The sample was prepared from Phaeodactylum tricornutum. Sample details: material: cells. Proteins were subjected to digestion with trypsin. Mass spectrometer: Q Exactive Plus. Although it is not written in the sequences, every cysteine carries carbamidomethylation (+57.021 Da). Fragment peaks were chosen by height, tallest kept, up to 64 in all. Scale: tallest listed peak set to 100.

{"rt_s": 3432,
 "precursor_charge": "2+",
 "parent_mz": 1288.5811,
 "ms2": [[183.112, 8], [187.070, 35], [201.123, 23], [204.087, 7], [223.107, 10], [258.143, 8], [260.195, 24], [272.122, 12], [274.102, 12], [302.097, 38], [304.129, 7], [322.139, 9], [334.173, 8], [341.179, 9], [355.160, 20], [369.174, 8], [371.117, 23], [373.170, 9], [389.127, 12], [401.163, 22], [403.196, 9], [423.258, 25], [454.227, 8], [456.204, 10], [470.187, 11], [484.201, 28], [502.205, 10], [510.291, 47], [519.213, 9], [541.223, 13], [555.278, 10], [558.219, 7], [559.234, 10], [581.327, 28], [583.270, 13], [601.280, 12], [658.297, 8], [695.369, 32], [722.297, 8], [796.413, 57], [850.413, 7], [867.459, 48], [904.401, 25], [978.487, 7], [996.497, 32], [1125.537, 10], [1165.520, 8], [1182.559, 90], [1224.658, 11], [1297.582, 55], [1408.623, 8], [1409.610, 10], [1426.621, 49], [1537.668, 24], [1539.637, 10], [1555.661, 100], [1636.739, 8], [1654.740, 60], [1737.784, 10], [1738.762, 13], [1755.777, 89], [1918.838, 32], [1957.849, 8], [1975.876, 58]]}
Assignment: VDGESLGYTVEEDGEEATNASYIK
Est. probability: 0.99
Close rivals: nothing close
PTMs: none | Chemical formula: C109H166N26O46 | Mass error: +1.0 ppm | Intensity explained: 85% | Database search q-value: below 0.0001 | Neutral mass: 2575.148 Da | Order not fixed by the main ion series: V1-G3, S5-L6, I23-K24
Peaks accounted for:
  260.195 y(2)
  423.258 y(3)
  510.291 y(4)
  581.327 y(5)
  695.369 y(6)
  796.413 y(7)
  867.459 y(8)
  996.497 y(9)
  1125.537 y(10)
  1182.559 y(11)
  1297.582 y(12)
  1426.621 y(13)
  1555.661 y(14)
  1654.740 y(15)
  1755.777 y(16)
  1918.838 y(17)
  1975.876 y(18)
  272.122 b(3)
  401.163 b(4)
  601.280 b(6)
  658.297 b(7)
  850.413 y(8)-NH3
  978.487 y(9)-H2O
  1165.520 y(11)-NH3
  1408.623 y(13)-H2O
  1409.610 y(13)-NH3
  1537.668 y(14)-H2O
  1636.739 y(15)-H2O
  1737.784 y(16)-H2O
  1738.762 y(16)-NH3
  1957.849 y(18)-H2O
  470.187 b(5)-H2O
  583.270 b(6)-H2O
  904.401 b(9)-H2O
  373.170 a(4)
  183.112 int. SL-H2O
  187.070 int. GE
  201.123 int. SL
  258.143 int. SLG
  274.102 int. GES
  302.097 int. DGE
  304.129 int. GYT-H2O
  322.139 int. GYT
  334.173 int. LGY
  389.127 int. DGES